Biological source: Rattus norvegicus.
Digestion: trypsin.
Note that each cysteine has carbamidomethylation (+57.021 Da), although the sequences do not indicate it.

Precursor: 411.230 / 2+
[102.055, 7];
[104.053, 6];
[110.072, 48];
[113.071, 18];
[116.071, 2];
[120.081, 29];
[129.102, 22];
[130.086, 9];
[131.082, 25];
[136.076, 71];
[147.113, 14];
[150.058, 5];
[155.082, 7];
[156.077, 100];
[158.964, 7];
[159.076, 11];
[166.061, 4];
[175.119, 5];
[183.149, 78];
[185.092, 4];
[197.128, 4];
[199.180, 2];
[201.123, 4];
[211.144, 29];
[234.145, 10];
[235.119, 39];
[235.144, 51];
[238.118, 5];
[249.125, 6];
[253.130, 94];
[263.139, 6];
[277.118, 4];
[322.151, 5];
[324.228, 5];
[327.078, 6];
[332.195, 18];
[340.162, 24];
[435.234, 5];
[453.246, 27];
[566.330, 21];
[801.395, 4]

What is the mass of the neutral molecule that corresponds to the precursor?
The m/z less the proton mass (1.00728), all multiplied by 2, is 820.445 Da.

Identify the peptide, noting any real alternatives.
GTPLISPH
Chance of being right: 0.99

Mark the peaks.
y1 156.077
y2 253.130
y3 340.162
y4 453.246
y5 566.330
y6^2 332.195
b2 159.076
y2-H2O 235.119
y3-H2O 322.151
y4-H2O 435.234
b3-H2O 238.118
a2 131.082
internal PL-CO 183.149
internal SP 185.092
internal IS 201.123
internal PL 211.144
internal PLI 324.228
immonium H 110.072

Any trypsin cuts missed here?
None present.

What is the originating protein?
Fatty acid synthase (Fasn, P12785), residues 826 to 833.